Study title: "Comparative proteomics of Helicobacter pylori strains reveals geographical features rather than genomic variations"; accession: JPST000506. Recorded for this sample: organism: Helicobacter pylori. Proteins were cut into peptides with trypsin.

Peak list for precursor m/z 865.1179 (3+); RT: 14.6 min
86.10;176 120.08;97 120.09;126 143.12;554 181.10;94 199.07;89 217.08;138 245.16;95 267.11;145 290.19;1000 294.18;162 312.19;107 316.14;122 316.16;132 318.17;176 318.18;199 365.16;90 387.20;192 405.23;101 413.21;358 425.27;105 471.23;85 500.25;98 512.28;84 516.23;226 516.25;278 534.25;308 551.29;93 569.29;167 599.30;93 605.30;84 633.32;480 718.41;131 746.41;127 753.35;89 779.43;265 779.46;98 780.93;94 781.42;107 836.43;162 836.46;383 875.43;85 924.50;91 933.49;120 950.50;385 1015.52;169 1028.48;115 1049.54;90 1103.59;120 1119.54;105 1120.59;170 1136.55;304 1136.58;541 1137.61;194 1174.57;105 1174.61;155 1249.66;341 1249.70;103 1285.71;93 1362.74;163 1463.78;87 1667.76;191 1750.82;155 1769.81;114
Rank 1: [Carbamidomethyl]-LFSEVIESAPTILWNGPLGVHEK
Estimated confidence: unlikely, 35%
Other candidates: [Carbamidomethyl]-LFSEVIESAPTIIWNGPLGVHEK, unlikely, 35%
Observed mass: 2592.332 Da
Peak annotations for the first candidate:
immonium F: 120.08
a1: 143.12
int. SE-H2O: 199.07
int. SE: 217.08
int. HE: 267.11
a2: 290.19
int. PTI-H2O: 294.18
int. PTI: 312.19
b2: 318.18
b3-H2O: 387.20
y3: 413.21
int. LWNG: 471.23
y4: 512.28
b4-H2O: 516.25
b4: 534.25
y5-H2O: 551.29
b5: 633.32
a6: 718.41
b6: 746.41
y7: 779.43
y14 2+: 780.93
y8: 836.46
y17 2+: 924.50
y9-NH3: 933.49
y9: 950.50
b9-H2O: 1015.52
y10-NH3: 1119.54
y10: 1136.58
y11: 1249.66
y12: 1362.74
y13: 1463.78